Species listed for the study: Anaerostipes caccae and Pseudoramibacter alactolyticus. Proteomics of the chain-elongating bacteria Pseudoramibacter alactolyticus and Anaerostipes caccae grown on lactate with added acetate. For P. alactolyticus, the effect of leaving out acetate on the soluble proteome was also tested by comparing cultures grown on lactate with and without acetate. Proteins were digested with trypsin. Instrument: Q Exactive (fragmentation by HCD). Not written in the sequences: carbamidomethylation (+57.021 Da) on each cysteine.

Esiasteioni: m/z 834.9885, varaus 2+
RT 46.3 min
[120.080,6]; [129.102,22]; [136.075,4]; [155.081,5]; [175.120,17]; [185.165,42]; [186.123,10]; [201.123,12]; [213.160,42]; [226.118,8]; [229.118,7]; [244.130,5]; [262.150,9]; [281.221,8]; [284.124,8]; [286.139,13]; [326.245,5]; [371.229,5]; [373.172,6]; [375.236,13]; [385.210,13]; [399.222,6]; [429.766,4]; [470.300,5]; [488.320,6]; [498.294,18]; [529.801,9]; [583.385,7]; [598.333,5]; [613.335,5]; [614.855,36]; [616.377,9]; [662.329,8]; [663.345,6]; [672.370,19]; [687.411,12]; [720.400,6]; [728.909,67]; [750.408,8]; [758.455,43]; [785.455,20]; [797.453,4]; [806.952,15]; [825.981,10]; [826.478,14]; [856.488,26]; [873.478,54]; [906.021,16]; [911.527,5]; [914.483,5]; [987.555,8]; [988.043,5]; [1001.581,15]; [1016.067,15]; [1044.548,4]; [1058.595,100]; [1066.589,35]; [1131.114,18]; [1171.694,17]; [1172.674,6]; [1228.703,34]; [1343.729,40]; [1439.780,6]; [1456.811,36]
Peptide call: VILN[Deamidated]GLGKDAAQIISR - 0.99
Chemical formula: C73H129N21O23
Monoisotopic mass: 1667.9570 Da
Mass error: +3.2 ppm
Backbone bonds with an ion: 15 of 15
Precursor neutral mass: 1667.962 Da
Residues whose order the peaks leave open: none
Fragment assignments: y1 = 175.120; a2 = 185.165; internal GK = 186.123; internal IS = 201.123; b2 = 213.160; internal LN[Deamidated] = 229.118; internal KD = 244.130; y2 = 262.150; internal LN[Deamidated]G = 286.139; b3 = 326.245; y3 = 375.236; internal ILN[Deamidated]G = 399.222; a5 = 470.300; y4 = 488.320; b5 = 498.294; y10++ = 529.801; y12++ = 614.855; y5 = 616.377; y13++ = 672.370; y6 = 687.411; y14-NH3++ = 720.400; y14++ = 728.909; y7 = 758.455; y15++ = 785.455; p-H2O++ = 825.981; p-NH3++ = 826.478; y8 = 873.478; b9 = 911.527; y9 = 1001.581; y10 = 1058.595; y11 = 1171.694; y12 = 1228.703; y13 = 1343.729; y14-NH3 = 1439.780; y14 = 1456.811